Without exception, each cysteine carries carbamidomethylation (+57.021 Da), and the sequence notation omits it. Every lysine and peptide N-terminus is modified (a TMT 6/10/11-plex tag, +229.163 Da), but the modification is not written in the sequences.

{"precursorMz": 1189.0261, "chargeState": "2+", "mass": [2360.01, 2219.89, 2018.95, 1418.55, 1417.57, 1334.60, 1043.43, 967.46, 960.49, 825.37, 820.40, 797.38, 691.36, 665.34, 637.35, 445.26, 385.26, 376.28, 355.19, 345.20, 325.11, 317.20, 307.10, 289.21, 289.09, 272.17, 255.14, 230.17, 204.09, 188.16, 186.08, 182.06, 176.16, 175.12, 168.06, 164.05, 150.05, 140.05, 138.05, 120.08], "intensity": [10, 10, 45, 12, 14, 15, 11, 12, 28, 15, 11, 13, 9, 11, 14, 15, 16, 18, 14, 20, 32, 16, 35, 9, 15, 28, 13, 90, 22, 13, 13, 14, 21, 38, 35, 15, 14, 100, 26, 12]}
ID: SQGYCW(+31.99)CVDQFGNEIPR
Confidence: very likely, 90%
Other contenders: none
Chemical formula: C99[13C]4H150N27[15N]O33S2; Theoretical neutral mass: 2376.0466 Da; Precursor mass error: -3.8 ppm; Share of listed intensity explained: 40%; Backbone bonds with an ion: 9 of 16; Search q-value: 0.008; Species: Nematostella vectensis; Measured neutral mass: 2376.038 Da
Ions assigned:
175.12 → y1
272.17 → y2
385.26 → y3
960.49 → y8
1334.60 → y11
317.20 → b1
445.26 → b2
665.34 → b4
825.37 → b5
1417.57 → b9
255.14 → y2-NH3
289.21 → a1
637.35 → a4
797.38 → a5
120.08 → immonium F
230.17 → intact tag

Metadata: Sample: Nematostella vectensis. The sample: material: decellularized mesoglea (extracellular matrix). Proteins were cut into peptides with trypsin. Which instrument? Q Exactive.